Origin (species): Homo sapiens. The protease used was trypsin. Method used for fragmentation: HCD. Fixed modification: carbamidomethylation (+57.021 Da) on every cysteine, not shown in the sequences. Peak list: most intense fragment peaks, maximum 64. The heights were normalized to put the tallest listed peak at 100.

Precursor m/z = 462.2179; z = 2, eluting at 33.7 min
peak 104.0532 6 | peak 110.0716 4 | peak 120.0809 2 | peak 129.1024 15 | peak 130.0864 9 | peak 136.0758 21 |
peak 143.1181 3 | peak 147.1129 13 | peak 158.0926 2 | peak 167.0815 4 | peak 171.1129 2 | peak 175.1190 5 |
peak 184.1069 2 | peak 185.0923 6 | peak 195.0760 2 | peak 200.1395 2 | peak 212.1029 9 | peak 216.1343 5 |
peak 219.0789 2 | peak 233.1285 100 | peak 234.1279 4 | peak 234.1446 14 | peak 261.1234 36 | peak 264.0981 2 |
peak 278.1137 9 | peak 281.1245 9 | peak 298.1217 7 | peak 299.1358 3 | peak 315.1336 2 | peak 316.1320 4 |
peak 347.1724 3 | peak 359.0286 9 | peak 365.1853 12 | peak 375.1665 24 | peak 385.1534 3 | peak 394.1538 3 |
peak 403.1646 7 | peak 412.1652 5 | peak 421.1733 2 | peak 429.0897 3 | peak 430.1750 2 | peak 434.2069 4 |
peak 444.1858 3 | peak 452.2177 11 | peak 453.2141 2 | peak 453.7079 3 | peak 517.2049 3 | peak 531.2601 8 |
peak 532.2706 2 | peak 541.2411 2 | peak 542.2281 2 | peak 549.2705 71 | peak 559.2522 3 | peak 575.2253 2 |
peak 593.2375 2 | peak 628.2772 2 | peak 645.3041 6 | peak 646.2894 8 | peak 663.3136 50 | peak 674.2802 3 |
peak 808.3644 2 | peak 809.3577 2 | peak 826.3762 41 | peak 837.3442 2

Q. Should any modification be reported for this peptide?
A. None.

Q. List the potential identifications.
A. PYNPSMSK - confident

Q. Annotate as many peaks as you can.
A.
m/z 104.0532: immonium M
m/z 129.1024: y1-H2O+
m/z 130.0864: y1-NH3+
m/z 136.0758: immonium Y
m/z 147.1129: y1+
m/z 167.0815: int(PS-H2O)
m/z 184.1069: int(NP-CO)
m/z 185.0923: int(PS)
m/z 212.1029: int(NP)
m/z 216.1343: y2-H2O+
m/z 219.0789: int(SM)
m/z 233.1285: a2+
m/z 234.1446: y2+
m/z 261.1234: b2+
m/z 278.1137: int(YN)
m/z 281.1245: int(NPS-H2O)
m/z 298.1217: int(PSM-H2O)
m/z 299.1358: int(NPS)
m/z 316.1320: int(PSM)
m/z 347.1724: a3+
m/z 365.1853: y3+
m/z 375.1665: b3+
m/z 403.1646: int(PSMS)
m/z 430.1750: int(NPSM)
m/z 434.2069: y4-H2O+
m/z 452.2177: y4+
m/z 453.2141: parent-H2O++
m/z 453.7079: parent-NH3++
m/z 531.2601: y5-H2O+
m/z 541.2411: b5-H2O+
m/z 542.2281: b5-NH3+
m/z 549.2705: y5+
m/z 559.2522: b5+
m/z 645.3041: y6-H2O+
m/z 646.2894: y6-NH3+
m/z 663.3136: y6+
m/z 808.3644: y7-H2O+
m/z 809.3577: y7-NH3+
m/z 826.3762: y7+

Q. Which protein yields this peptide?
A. Betaine--homocysteine S-methyltransferase 1 (BHMT, Q93088), residues 362 to 369.

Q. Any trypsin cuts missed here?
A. No, none.